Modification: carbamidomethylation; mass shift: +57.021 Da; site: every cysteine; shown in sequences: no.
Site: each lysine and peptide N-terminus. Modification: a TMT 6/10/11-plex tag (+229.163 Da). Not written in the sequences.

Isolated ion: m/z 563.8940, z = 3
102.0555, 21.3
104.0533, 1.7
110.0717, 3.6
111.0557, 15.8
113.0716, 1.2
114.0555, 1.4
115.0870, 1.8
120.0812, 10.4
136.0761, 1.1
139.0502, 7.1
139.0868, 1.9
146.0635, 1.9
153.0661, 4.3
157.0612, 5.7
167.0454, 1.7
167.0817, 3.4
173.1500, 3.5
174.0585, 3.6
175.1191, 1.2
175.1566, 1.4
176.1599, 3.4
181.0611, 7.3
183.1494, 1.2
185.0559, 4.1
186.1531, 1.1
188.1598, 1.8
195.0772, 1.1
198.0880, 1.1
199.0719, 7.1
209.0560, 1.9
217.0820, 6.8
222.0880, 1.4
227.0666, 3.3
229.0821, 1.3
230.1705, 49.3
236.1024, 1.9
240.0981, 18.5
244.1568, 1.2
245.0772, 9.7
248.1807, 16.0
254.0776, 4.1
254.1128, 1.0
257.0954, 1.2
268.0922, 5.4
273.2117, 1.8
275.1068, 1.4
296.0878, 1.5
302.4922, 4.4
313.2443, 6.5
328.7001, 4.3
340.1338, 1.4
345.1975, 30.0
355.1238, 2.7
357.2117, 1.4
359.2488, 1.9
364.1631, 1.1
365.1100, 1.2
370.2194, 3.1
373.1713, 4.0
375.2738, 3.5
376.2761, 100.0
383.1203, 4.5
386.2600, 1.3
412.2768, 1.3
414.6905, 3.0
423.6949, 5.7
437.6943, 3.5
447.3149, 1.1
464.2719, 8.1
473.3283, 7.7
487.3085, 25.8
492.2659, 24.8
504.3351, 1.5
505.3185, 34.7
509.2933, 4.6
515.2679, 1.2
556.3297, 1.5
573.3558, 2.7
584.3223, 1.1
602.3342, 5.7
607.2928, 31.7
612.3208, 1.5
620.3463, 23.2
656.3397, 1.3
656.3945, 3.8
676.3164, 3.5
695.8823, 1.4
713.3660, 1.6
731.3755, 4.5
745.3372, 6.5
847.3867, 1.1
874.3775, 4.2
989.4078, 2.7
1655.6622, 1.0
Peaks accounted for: 376.2761 [y1+ +K], 505.3185 [y2+ +E], 620.3463 [y3+ +D], 345.1975 [b1+ +D], 492.2659 [b2+ +F], 607.2928 [b3+ +D], 359.2488 [y1-NH3+], 487.3085 [y2-H2O+], 244.1568 [y2-H2O++], 602.3342 [y3-H2O+], 731.3755 [y4-H2O+], 676.3164 [b4-H3PO4+], 464.2719 [a2+], 217.0820 [int(ED-CO)], 227.0666 [int(ED-H2O)], 245.0772 [int(ED)], 102.0555 [immonium E], 120.0812 [immonium F], 230.1705 [tag ion]
Assignment: DFDS(ph)S(ph)EDEK 0.99
PTMs: phosphorylation on S4 and phosphorylation on S5 | Chemical formula: C59[13C]8H104N12[15N]2O32P2 | Mass error: -1.4 ppm | Matched intensity: 62% | Organism: Homo sapiens | Order taken from the database: S4-E6

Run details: In terms of species, the sample is from Homo sapiens. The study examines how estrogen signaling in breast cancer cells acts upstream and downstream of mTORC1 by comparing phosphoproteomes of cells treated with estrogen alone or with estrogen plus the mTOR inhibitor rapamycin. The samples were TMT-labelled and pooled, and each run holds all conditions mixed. Experimental condition: strain: MCF-7; material: cells; mixed conditions: estrogen; estrogen plus rapamycin. The instrument used was Q Exactive.